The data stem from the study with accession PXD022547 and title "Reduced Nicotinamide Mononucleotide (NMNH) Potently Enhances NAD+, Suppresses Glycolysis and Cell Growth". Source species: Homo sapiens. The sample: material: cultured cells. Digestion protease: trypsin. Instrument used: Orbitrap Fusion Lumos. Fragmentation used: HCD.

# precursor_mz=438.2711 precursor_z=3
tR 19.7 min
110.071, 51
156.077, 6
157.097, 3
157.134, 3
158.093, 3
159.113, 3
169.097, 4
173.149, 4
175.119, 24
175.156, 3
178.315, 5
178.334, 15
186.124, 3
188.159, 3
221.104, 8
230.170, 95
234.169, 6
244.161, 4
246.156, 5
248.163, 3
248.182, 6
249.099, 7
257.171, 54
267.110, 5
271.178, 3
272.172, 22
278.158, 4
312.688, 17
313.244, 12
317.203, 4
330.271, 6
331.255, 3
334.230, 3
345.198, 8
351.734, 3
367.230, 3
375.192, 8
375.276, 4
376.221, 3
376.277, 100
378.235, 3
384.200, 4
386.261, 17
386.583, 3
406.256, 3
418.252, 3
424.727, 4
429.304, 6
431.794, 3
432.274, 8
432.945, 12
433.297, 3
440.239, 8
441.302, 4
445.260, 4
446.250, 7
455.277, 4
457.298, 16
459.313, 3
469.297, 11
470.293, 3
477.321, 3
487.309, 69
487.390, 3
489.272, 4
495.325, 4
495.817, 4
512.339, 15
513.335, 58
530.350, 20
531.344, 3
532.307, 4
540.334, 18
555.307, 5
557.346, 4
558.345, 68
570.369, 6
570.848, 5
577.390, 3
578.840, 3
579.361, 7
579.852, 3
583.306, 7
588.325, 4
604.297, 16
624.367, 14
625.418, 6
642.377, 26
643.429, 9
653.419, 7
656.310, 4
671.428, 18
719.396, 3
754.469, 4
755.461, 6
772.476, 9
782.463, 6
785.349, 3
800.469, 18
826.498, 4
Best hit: EK[TMT6plex]ALEHK[TMT6plex] - high, 95%
Molecular formula: C53[13C]8H103N13[15N]2O16; Calculated monoisotopic mass: 1311.7916 Da; Share of listed intensity explained: 62%; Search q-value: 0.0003; Precursor neutral mass: 1311.791 Da; Order not shown by the fragments: E1-K2
Peak assignments: 376.277 y1; 513.335 y2; 257.171 y2(2+); 642.377 y3; 755.461 y4; 378.235 y4(2+); 826.498 y5; 487.309 b2; 244.161 b2(2+); 558.345 b3; 671.428 b4; 800.469 b5; 495.325 y2-H2O; 624.367 y3-H2O; 312.688 y3-H2O(2+); 469.297 b2-H2O; 540.334 b3-H2O; 653.419 b4-H2O; 782.463 b5-H2O; 459.313 a2; 530.350 a3; 772.476 a5; 249.099 int(EH-H2O); 267.110 int(EH); 429.304 int(K[TMT6plex]A); 110.071 imm(H); 230.170 intact tag